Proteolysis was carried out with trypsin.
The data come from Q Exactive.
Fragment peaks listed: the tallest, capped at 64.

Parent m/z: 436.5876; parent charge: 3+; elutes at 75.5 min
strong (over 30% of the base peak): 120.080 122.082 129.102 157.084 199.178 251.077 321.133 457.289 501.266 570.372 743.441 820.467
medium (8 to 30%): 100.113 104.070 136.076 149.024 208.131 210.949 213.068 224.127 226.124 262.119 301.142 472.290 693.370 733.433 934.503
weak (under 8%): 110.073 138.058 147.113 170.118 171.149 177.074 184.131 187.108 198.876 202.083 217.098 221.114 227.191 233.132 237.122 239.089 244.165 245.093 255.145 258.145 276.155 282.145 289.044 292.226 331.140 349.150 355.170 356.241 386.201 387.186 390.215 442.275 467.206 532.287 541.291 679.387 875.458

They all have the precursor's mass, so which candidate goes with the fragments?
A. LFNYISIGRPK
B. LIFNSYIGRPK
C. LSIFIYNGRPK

Which one? B, LIFNSYIGRPK. Tally of matched b and y ions: 4 for A, 8 for B and 3 for C.

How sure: confident, 99%
Assigned peaks: 120.080 [immonium F] | 129.102 [y1-18] | 136.076 [immonium Y] | 147.113 [y1] | 199.178 [a2] | 244.165 [y2] | 331.140 [internal FNS-18] | 349.150 [internal FNS] | 457.289 [y4] | 532.287 [y9-18(2+)] | 541.291 [y9(2+)] | 570.372 [y5] | 733.433 [y6] | 820.467 [y7] | 934.503 [y8]